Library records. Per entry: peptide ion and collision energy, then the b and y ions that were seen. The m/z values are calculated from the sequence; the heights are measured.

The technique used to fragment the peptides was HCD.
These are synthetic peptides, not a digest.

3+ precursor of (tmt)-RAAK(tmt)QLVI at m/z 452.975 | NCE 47
132.102 380 y1
193.639 239 b1^2+
229.158 98 b2^2+
231.170 281 y2
344.254 394 y3
386.271 324 b1
443.305 999 b4^2+
457.308 141 b2
472.313 535 y4
486.326 394 y7^2+
507.335 676 b5^2+
528.346 633 b3

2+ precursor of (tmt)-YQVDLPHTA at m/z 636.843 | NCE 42
191.103 20 y2
328.162 40 y3
393.234 100 b1
425.214 20 y4
521.292 240 b2
620.361 80 b3
735.387 999 b4
848.472 260 b5

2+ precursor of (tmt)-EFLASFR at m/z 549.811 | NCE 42
175.119 999 y1
322.187 90 y2
359.213 509 b1
409.219 80 y3
480.257 120 y4
506.281 599 b2
593.341 70 y5
619.365 480 b3
690.402 350 b4
740.409 200 y6
777.434 160 b5

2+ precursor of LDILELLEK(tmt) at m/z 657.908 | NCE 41
229.118 509 b2
342.202 410 b3
376.276 999 y1
455.286 50 b4
487.310 430 y6^2+
505.318 929 y2
618.402 789 y3
731.486 509 y4
860.529 370 y5
973.613 110 y6

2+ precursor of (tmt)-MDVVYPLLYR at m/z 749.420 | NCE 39
175.119 559 y1
338.182 120 y2
361.211 210 b1
451.266 70 y3
476.238 999 b2
564.350 20 y4
575.306 470 b3
661.403 260 y5
674.374 879 b4
824.466 200 y6
837.438 769 b5
923.535 180 y7
934.491 60 b6
1022.603 519 y8
1047.575 210 b7
1137.630 230 y9
1160.659 60 b8

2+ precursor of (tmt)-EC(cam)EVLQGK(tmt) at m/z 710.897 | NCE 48
359.213 619 b1
376.276 160 y1
433.297 320 y2
519.243 450 b2
561.356 170 y3
648.286 999 b3
674.440 110 y4
747.354 280 b4
773.508 20 y5
860.439 70 b5

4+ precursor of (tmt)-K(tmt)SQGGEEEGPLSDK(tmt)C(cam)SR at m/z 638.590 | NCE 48
175.119 689 y1
262.151 210 y2
294.218 200 b1^2+
337.734 180 b2^2+
390.223 619 y4^2+
401.763 250 b3^2+
422.182 170 y3
447.737 70 y5^2+
458.784 320 b5^2+
491.253 70 y6^2+
523.306 999 b6^2+
587.428 150 b1
587.827 849 b7^2+
596.321 140 y8^2+
624.832 210 y9^2+
652.348 440 b8^2+
674.460 60 b2
680.859 699 b9^2+
689.353 50 y10^2+
729.385 100 b10^2+
779.440 280 y4
894.466 50 y5
981.498 120 y6
1045.604 80 b6
1094.583 120 y7
1174.647 50 b7
1191.635 70 y8
1248.657 100 y9
1360.711 90 b9

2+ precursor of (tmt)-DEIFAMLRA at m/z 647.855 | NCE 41
246.156 70 y2
345.197 450 b1
359.240 90 y3
474.240 609 b2
490.281 100 y4
587.324 689 b3
708.386 180 y6
734.392 709 b4
805.429 999 b5
821.470 180 y7
936.470 410 b6
950.513 330 y8
1049.554 70 b7

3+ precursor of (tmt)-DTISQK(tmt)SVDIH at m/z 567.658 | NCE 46
156.077 999 y1
269.161 100 y2
345.197 140 b1
384.188 10 y3
446.245 170 b2
559.329 80 b3
566.342 60 b6^2+
609.858 60 b7^2+
646.361 40 b4
659.393 50 b8^2+
716.906 150 b9^2+
774.419 30 b5

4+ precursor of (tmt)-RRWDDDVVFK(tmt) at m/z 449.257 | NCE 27
262.176 130 y2^2+
281.831 20 b4^3+
311.710 20 y3^2+
320.173 50 b5^3+
358.516 889 b6^3+
376.276 490 y1
391.539 260 b7^3+
422.243 40 b4^2+
424.561 90 b8^3+
479.756 50 b5^2+
523.344 999 y2
537.270 849 b6^2+
586.804 949 b7^2+
622.413 50 y3
636.338 370 b8^2+
721.481 20 y4